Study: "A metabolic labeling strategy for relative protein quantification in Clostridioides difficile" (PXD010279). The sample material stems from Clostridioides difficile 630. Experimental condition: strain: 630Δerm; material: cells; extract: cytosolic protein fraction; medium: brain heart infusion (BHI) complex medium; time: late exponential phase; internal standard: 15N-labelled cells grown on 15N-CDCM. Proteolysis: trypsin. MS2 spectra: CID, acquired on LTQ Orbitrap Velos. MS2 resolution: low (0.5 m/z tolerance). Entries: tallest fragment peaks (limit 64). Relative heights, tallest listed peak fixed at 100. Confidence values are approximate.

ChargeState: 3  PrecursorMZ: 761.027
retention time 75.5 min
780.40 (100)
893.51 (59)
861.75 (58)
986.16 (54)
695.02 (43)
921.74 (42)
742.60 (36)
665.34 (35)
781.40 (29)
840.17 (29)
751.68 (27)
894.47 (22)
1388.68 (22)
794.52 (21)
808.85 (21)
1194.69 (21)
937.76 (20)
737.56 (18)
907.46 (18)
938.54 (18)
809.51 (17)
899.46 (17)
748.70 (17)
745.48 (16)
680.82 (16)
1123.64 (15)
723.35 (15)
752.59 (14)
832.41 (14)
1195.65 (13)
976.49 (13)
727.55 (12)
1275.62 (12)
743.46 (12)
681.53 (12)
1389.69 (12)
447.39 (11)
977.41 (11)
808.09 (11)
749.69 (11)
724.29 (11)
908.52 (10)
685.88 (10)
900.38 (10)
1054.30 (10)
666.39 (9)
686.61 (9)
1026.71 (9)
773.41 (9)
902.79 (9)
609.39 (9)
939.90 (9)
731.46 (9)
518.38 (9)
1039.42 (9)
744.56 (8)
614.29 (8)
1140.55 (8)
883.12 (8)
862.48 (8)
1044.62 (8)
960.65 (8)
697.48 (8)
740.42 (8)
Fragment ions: y(7)^2 (447.39); y(4) (518.38); y(5) (665.34); y(5) M+1 (666.39); b(12)^2 (695.02); y(12)^2 (697.48); b(13)-18^2 (742.60); b(13)^2 (751.68); b(6) (773.41); y(6) (780.40); y(6) M+1 (781.40); b(14)^2 (808.85); y(15)^2 (840.17); y(7) (893.51); y(7) M+1 (894.47); y(16)^2 (921.74); b(16)^2 (939.90); y(17)^2 (986.16); b(18)^2 (1054.30); b(11) (1275.62); b(12) (1388.68); b(12) M+1 (1389.69)
Possible sequences:
#1 FYEYGIDKDSGLIDFDEVR [0.99]
PTMs: none | Chemical formula: C104H149N23O35 | Calculated monoisotopic mass: 2280.0586 Da | Order not shown by the fragments: F1-Y2, G5-I6, K8-G11, E17-V18